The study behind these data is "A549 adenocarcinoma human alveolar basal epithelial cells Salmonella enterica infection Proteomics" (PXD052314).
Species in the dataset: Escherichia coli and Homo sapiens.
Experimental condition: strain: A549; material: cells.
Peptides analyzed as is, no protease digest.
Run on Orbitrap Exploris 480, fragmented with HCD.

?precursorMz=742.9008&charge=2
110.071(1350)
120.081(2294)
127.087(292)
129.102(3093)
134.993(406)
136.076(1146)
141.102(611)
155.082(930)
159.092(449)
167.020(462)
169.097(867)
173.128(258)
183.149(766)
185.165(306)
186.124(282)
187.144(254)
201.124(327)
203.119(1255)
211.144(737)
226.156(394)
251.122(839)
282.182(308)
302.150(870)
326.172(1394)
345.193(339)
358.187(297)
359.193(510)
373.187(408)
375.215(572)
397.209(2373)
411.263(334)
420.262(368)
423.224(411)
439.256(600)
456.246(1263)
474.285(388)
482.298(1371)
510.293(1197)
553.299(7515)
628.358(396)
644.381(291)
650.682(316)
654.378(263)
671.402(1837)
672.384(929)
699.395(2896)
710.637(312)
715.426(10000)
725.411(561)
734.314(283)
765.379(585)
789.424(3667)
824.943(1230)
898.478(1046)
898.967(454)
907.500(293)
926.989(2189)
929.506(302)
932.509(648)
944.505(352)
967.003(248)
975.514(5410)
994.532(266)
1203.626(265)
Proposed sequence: APLDIPIPDPPPKD [99%]
Mods: none; Molecular formula: C69H109N15O21; Calculated mass: 1483.7922 Da; Matched intensity: 35%; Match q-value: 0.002; Source protein: Proteasome activator complex subunit 2 (PSME2, Q9UL46); Protein positions: 62-75; Species: Homo sapiens; Measured neutral mass: 1483.787 Da; Residues the ladder does not order: A1-P2, P6-I7, P8-D9, P12-D14
Assigned peaks: a2 (141.102), b2 (169.097), b3 (282.182), int(PLD) (326.172), y3 (359.193), b4 (397.209), int(PPPK) (420.262), int(PIPD) (423.224), int(PLDI) (439.256), y4 (456.246), a5 (482.298), b5 (510.293), y5 (553.299), y7 (765.379), b9 (932.509), y9 (975.514), y11 (1203.626)